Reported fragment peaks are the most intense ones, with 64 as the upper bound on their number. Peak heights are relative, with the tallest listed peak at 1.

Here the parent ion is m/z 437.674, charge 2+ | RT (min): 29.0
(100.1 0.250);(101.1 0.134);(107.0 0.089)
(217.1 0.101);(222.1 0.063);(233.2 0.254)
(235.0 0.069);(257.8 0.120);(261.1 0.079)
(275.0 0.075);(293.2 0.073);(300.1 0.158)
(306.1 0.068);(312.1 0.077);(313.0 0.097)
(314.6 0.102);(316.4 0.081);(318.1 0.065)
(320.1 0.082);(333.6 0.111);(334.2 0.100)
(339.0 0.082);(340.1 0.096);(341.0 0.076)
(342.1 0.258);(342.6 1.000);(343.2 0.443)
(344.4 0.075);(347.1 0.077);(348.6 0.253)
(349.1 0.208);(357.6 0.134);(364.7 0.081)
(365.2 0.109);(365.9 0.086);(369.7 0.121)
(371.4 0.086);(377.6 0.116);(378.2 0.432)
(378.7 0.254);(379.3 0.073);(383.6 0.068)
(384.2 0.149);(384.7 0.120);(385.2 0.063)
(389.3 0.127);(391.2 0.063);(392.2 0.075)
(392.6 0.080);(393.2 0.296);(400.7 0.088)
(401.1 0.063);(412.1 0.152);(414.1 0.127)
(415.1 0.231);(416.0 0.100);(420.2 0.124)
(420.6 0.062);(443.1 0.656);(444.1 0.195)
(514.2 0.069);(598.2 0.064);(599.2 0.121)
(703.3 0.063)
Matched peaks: no assignments
Peptide: unidentified

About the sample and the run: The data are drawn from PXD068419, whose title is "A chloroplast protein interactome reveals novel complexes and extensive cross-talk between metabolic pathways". Origin (species): Chlamydomonas reinhardtii. Conditions of this sample: material: cells; genotype: expressing Venus-3xFLAG-tagged chloroplast protein; treatment: anti-FLAG affinity purification; medium: TP medium, air bubbling, 150 umol photons m-2 s-1 light; extract: FLAG pull-down eluate, in-gel tryptic digest. Cleavage enzyme: trypsin. Mass spectrometer used: Orbitrap Fusion Lumos. Fragment m/z values are accurate only to about 0.5.